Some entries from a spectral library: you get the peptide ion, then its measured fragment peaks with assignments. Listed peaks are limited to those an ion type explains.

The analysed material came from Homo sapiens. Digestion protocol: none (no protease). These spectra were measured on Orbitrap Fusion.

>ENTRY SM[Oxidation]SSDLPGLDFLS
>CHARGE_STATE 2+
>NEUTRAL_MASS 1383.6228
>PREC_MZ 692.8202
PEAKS
(1166.503 10000) b11
(748.387 9673) y7
(1279.588 6069) b12
(637.250 5649) b6
(383.193 3110) int(DLPG)
(120.080 3081) F immonium
(1019.435 2800) b10
(619.239 2267) b6-H2O
(1384.633 2130) precursor
(904.406 1072) b9
(219.134 911) y2
(235.074 817) b2
(506.155 773) b5-H2O
(524.166 741) b5
(861.471 615) y8
(530.260 613) int(PGLDF)
(609.255 559) a6
(481.229 551) y4
(263.103 527) int(DF)
(791.326 514) b8
(730.374 505) y7-H2O
(643.344 482) int(PGLDFL)
(235.108 475) int(DF-CO)
(268.166 465) int(LPG)
(1148.498 411) b11-H2O
(155.081 384) int(PG)
(573.250 337) b6-CH4SO
Est. probability: 99%

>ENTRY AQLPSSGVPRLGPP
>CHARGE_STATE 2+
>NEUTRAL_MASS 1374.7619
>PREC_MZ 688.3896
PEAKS
(1375.769 10000) precursor
(1063.588 4861) y11
(636.383 1256) y6
(1176.676 1010) y12
(966.535 945) y10
(200.103 919) b2
(879.504 476) y9
(313.187 308) b3
(792.475 285) y8
(213.123 257) y2
(183.076 243) b2-NH3
(1163.655 204) b12
Est. probability: 99%

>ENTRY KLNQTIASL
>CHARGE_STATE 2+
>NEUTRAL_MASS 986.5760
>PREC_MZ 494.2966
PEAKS
(769.457 10000) b7
(86.096 9014) L/I immonium
(856.488 8560) b8
(219.134 6162) y2
(132.102 5879) y1
(987.586 5742) precursor
(698.419 4929) b6
(838.478 3198) b8-H2O
(84.080 2095) K-NH3 immonium
(585.336 1808) b5
(290.171 1376) y3
(159.076 1343) int(AS)
(201.123 1273) y2-H2O
(131.081 892) int(AS-CO)
(567.325 826) b5-H2O
(272.161 723) y3-H2O
(680.410 633) b6-H2O
(484.289 627) b4
Est. probability: 99%